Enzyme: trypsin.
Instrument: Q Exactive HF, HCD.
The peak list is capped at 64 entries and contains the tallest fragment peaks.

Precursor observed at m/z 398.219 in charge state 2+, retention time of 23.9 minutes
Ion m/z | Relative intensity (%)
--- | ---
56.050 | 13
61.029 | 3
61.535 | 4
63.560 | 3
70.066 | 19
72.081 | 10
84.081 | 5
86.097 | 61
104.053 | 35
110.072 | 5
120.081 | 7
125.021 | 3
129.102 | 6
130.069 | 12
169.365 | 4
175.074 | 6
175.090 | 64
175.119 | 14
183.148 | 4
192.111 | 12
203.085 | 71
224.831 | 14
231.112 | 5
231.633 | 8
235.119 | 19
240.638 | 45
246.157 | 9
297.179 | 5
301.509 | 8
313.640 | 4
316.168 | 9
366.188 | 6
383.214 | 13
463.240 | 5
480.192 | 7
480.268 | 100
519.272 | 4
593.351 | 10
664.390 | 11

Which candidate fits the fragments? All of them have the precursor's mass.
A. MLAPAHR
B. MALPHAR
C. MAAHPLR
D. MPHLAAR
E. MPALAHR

Best fit: B

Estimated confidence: firm, 99%
Peak identities: y1 at 175.119; y2 at 246.157; y3 at 383.214; y4 at 480.268; y4^2+ at 240.638; y5 at 593.351; y5^2+ at 297.179; y6 at 664.390; b2 at 203.085; b3 at 316.168; y3-NH3 at 366.188; y4-NH3 at 463.240; a2 at 175.090; int. PH at 235.119; P immonium at 70.066; L/I immonium at 86.097; M immonium at 104.053; H immonium at 110.072